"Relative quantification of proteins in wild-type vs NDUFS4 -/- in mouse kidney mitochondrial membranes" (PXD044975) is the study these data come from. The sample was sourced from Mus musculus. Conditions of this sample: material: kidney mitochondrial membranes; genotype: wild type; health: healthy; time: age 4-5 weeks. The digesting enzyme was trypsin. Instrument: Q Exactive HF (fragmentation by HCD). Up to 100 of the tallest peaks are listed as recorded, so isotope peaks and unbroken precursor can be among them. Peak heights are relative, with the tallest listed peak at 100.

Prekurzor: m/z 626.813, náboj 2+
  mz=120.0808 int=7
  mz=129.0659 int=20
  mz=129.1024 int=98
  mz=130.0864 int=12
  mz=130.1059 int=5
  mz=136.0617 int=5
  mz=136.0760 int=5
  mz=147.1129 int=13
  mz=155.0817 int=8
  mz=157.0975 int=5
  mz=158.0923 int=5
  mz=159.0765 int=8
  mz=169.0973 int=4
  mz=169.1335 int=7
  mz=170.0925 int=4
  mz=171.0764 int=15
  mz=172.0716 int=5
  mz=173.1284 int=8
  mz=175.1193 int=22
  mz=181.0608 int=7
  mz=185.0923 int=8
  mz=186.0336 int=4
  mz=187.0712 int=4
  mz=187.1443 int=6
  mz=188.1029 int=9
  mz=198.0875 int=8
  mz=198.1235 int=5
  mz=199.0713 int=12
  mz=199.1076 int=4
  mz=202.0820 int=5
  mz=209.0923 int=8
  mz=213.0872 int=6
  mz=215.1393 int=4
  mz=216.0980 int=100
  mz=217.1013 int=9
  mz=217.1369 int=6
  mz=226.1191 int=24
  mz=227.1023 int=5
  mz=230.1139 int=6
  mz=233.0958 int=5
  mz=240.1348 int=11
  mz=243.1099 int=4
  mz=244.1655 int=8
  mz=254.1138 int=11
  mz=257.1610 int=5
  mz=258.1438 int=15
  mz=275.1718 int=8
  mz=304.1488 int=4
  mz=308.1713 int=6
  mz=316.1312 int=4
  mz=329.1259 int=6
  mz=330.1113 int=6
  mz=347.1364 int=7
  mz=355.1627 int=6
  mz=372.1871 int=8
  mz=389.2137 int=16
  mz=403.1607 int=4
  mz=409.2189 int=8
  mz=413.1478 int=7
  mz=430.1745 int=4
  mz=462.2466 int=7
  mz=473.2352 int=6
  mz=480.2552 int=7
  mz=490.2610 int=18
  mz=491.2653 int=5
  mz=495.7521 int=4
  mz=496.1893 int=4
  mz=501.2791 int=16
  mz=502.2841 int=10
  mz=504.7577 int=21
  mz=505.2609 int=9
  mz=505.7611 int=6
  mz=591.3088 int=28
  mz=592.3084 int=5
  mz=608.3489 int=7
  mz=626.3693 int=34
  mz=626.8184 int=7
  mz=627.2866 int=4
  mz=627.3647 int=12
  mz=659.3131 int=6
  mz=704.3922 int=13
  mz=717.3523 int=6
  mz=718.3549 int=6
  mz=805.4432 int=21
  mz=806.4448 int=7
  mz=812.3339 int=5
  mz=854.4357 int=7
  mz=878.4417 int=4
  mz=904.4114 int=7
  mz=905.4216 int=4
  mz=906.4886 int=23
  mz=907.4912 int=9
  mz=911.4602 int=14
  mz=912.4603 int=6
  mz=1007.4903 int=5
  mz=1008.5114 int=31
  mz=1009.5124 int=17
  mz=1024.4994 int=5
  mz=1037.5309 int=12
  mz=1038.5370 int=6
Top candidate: TNMTTLTTNQK
Reliability: very high
Modifications: none; Backbone bonds with an ion: 9 of 10; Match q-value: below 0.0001; Neutral mass: 1251.611 Da; Termini: one end was not made by the enzyme
Labelled peaks:
147.1129: y(1)+
275.1718: y(2)+
389.2137: y(3)+
490.2610: y(4)+
591.3088: y(5)+
704.3922: y(6)+
805.4432: y(7)+
906.4886: y(8)+
1037.5309: y(9)+
216.0980: b(2)+
347.1364: b(3)+
129.1024: y(1)-H2O+
130.0864: y(1)-NH3+
257.1610: y(2)-H2O+
258.1438: y(2)-NH3+
372.1871: y(3)-NH3+
473.2352: y(4)-NH3+
198.0875: b(2)-H2O+
199.0713: b(2)-NH3+
329.1259: b(3)-H2O+
330.1113: b(3)-NH3+
430.1745: b(4)-H2O+
188.1029: a(2)+
130.1059: y(1)-H2O+ iso1
217.1013: b(2)+ iso1
491.2653: y(4)+ iso1
592.3084: y(5)+ iso1
806.4448: y(7)+ iso1
907.4912: y(8)+ iso1
1038.5370: y(9)+ iso1